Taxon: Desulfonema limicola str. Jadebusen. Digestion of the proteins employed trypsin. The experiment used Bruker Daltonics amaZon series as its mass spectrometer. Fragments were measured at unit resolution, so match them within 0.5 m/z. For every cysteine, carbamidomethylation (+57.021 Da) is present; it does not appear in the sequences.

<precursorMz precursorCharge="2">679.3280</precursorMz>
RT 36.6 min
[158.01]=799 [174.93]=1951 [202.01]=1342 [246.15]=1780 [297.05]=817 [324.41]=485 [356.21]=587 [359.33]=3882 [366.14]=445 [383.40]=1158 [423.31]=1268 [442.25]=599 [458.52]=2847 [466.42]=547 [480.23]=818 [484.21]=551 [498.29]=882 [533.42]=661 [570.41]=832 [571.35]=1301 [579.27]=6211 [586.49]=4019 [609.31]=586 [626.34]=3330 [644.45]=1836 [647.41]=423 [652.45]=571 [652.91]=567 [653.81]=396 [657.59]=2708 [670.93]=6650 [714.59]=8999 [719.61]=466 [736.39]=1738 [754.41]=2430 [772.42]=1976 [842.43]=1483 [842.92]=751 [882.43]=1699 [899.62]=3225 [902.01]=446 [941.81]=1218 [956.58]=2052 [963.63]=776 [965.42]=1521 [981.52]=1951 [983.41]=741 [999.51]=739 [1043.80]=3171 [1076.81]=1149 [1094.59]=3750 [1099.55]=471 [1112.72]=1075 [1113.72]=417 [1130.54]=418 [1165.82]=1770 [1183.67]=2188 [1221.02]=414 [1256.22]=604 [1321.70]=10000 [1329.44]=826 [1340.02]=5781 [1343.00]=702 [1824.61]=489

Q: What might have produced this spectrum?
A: EANSGGQGAQVLAR
Posterior probability: 99%

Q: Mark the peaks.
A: y2 246.15, b3-H2O 297.05, y3 359.33, b5-NH3 442.25, y4 458.52, b6-H2O 498.29, y12-H2O^2+ 570.41, y12^2+ 579.27, y5 586.49, b7-H2O 626.34, b7 644.45, y6 657.59, y7 714.59, b9-H2O 754.41, b9 772.42, y8 842.43, b10-H2O 882.43, y9 899.62, y10 956.58, b11-H2O 981.52, b11 999.51, y11 1043.80, b12-H2O 1094.59, b12 1112.72, b12 13C 1113.72, b13-H2O 1165.82, b13 1183.67

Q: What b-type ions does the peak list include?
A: b7, b9, b11, b12 and b13.